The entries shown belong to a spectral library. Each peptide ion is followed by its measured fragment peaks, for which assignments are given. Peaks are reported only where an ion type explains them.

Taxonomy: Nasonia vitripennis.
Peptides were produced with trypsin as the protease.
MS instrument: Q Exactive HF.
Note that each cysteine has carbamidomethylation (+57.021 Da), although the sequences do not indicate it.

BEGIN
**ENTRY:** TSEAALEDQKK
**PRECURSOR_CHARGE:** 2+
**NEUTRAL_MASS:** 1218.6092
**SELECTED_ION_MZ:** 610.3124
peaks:
  1031.536 ... 31 [y9]
  902.496 ... 73 [y8]
  831.454 ... 82 [y7]
  760.421 ... 65 [y6]
  647.333 ... 40 [y5]
  559.790 ... 12 [y10++]
  518.292 ... 13 [y4]
  516.271 ... 9 [y9++]
  507.266 ... 12 [y9-H2O++]
  451.746 ... 9 [y8++]
  403.265 ... 13 [y3]
  389.169 ... 26 [b4]
  318.129 ... 16 [b3]
  300.119 ... 48 [b3-H2O]
  288.118 ... 11 [internal-SEA]
  275.206 ... 8 [y2]
  272.122 ... 10 [internal-EAA]
  201.088 ... 9 [internal-EA]
  189.087 ... 53 [b2]
  171.076 ... 35 [b2-H2O]
  161.092 ... 52 [a2]
  147.113 ... 27 [y1]
  143.082 ... 9 [internal-AA]
  130.086 ... 9 [y1-NH3]
  129.102 ... 100 [y1-H2O]
  102.055 ... 14 [imm E]
END
Est. probability: 0.99